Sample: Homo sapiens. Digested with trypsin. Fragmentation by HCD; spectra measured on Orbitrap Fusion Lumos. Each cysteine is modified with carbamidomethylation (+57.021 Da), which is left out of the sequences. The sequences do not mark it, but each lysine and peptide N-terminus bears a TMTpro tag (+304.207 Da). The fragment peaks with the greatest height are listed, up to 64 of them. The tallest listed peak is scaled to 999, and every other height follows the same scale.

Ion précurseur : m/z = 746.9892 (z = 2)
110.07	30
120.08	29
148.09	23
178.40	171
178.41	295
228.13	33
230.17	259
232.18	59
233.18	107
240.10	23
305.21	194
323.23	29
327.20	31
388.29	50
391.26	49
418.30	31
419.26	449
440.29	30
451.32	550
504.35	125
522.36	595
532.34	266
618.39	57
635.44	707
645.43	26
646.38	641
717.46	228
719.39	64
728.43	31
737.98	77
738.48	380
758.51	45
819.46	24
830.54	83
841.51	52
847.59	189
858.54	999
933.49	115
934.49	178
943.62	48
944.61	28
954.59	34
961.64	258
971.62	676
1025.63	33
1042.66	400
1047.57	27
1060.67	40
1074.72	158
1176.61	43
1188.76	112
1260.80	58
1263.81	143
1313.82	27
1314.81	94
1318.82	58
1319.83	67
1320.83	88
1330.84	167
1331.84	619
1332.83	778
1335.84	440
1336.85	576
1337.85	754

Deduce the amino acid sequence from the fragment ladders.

The neutral mass is 1491.964 Da for the 2+ precursor at m/z 746.9892.

y-ion ladder, read starting at the C-terminus, from H2O plus a proton (19.018):
y1 451.32: +432.30 = K(+304.21)
y2 522.36: +71.04 = A
y3 635.44: +113.08 = L/I
y5 847.59: +212.15 = a gap (could be L/I + V, in either order)
y6 961.64: +114.05 = N
y7 1074.72: +113.08 = L/I
End of the y ladder to MH+: 418.25 = N with the terminal +304.21

b fragments, read from the N-terminus, starting with one proton (1.007):
b1 419.26: +418.25 = N with the terminal +304.21
b2 532.34: +113.08 = L/I
b3 646.38: +114.04 = N
b5 858.54: +212.16 = a gap (could be L/I + V, in either order)
b6 971.62: +113.08 = L/I
b7 1042.66: +71.04 = A
From the last b ion to the whole peptide (MH+ - H2O): 432.30 = K(+304.21)

From these steps alone: NLN[212.16]LAK. Any L could be I.

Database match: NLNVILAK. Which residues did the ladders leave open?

212.16: VI, 212.152 by calculation
Peptide mass: 1491.963 Da (calculated).

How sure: 0.99
Marked peaks:
858.54 → b5
635.44 → y3
971.62 → b6
646.38 → b3
522.36 → y2
451.32 → y1
419.26 → b1
1042.66 → b7
738.48 → precursor-NH3²⁺
532.34 → b2
961.64 → y6
305.21 → tag ion
847.59 → y5
1074.72 → y7
504.35 → a2
830.54 → a5
737.98 → precursor-H2O²⁺
618.39 → a3
841.51 → b5-NH3
391.26 → a1
943.62 → a6
954.59 → b6-NH3
228.13 → internal-LN
1025.63 → b7-NH3
728.43 → b4-NH3
327.20 → internal-LNV
440.29 → internal-LNVI
944.61 → y6-NH3